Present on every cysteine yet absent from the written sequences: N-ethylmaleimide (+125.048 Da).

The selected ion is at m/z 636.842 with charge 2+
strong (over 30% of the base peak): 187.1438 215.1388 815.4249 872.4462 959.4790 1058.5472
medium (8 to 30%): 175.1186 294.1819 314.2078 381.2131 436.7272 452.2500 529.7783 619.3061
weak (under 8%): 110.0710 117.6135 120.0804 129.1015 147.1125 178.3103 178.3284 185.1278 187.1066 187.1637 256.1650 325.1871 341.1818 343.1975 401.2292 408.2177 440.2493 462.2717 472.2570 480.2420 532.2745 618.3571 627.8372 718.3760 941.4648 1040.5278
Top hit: TIVSGPVSLEDR
Match confidence: confident
Mods: none
Calculated monoisotopic mass: 1271.6721 Da
Cleavages seen: 8 of 11
Order not shown by the fragments: T1-I2, L9-D11
Assignments: y(1) at 175.1186; internal VS at 187.1066; a(2) at 187.1438; b(2) at 215.1388; b(3) at 314.2078; internal VSGP at 341.1818; y(7)++ at 408.2177; y(8)++ at 436.7272; b(5)-H2O at 440.2493; y(9)++ at 480.2420; y(10)++ at 529.7783; y(4) at 532.2745; y(5) at 619.3061; parent-H2O++ at 627.8372; y(6) at 718.3760; y(7) at 815.4249; y(8) at 872.4462; y(9)-H2O at 941.4648; y(9) at 959.4790; y(10)-H2O at 1040.5278; y(10) at 1058.5472

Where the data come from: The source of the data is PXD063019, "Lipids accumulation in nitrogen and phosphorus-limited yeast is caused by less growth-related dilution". Species listed for the study: Yarrowia lipolytica and Rhodotorula toruloides. Conditions of this sample: strain: IFO0880; material: cells; method: label-free data-dependent acquisition, Orbitrap Fusion Lumos. The peptides result from digestion with trypsin. The peptide ions were fragmented by HCD.